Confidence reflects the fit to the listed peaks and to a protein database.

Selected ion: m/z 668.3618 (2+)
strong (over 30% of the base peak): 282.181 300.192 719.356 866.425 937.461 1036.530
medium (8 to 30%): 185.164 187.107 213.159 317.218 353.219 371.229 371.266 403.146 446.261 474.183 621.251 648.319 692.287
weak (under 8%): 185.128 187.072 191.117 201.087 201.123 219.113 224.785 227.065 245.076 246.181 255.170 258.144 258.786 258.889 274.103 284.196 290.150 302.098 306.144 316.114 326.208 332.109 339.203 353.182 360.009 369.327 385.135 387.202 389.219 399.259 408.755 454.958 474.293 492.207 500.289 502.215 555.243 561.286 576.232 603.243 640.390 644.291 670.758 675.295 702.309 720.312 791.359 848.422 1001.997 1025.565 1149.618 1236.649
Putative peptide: VSLVAFASDEAVK
Confidence: firm, 99%
Competing matches: -
Mods: none; Chemical formula: C60H98N14O20; Error: +0.6 ppm; Intensity explained: 78%; Backbone bonds with an ion: 11 of 12; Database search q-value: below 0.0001; Protein match: Alanine--tRNA ligase (alaS, Q8KG04); Protein positions: 819-831; Measured neutral mass: 1334.709 Da
Identified fragments: y9 at 937.461 | b3-H2O at 282.181 | y8 at 866.425 | y7 at 719.356 | y10 at 1036.530 | b3 at 300.192 | y6 at 648.319 | int. LV-CO at 185.164 | int. SLVA at 371.229 | b2 at 187.107 | y3 at 317.218 | y4 at 446.261 | int. LV at 213.159 | a4 at 371.266 | int. ASDE at 403.146 | y11 at 1149.618 | int. SL at 201.123 | y2 at 246.181 | int. AF at 219.113 | y12 at 1236.649 | int. DEA at 316.114 | int. LVA at 284.196 | b4 at 399.259 | int. DE at 245.076 | int. AF-CO at 191.117 | y5 at 561.286 | int. DE-H2O at 227.065 | int. EA at 201.087 | int. SDE at 332.109 | int. FAS at 306.144 | int. VAFA at 389.219 | y8-H2O at 848.422 | int. ASD at 274.103 | int. AFA at 290.150

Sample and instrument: Sample origin: Chlorobaculum tepidum TLS. Label-free proteomics of the green sulfur bacterium Chlorobaculum tepidum at different metabolic states: sulfur production (10 h), start (20 h) and end (40 h) of sulfur consumption after incubation. Whole cell lysates and purified extracellular sulfur globules were analysed. Conditions of this sample: material: whole cell lysate; time: 20 hours post incubation. Digestion: trypsin. For these spectra the fragmentation method was HCD.